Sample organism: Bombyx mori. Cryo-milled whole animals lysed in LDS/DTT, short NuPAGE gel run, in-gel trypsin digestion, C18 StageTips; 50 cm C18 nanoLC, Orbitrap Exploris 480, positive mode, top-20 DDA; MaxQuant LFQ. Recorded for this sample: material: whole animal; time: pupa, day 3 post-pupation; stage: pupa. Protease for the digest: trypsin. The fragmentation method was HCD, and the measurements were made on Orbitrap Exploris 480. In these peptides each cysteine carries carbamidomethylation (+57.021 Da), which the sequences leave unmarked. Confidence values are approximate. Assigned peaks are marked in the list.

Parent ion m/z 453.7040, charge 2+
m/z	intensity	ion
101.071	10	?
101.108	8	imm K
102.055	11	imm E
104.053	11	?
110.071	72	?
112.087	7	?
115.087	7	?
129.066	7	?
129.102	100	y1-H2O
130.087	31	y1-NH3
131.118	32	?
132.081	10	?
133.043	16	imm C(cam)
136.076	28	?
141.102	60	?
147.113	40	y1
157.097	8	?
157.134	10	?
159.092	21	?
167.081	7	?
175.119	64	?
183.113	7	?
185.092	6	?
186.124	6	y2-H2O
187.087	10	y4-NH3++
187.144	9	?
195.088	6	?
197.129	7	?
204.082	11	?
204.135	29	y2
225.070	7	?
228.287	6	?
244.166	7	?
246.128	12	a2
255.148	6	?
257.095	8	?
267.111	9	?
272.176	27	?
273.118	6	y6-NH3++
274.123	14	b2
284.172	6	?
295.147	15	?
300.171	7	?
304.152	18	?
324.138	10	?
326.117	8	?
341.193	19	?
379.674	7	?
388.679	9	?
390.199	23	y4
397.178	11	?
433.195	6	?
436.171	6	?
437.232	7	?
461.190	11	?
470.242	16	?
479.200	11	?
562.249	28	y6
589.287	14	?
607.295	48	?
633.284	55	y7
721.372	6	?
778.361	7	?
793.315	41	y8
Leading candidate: ICAGDGEGK (confidence 99%)
Mass error: +2.4 ppm; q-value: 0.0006; Observed mass: 905.393 Da; Residues the ladder does not order: G4-D5, G6-E7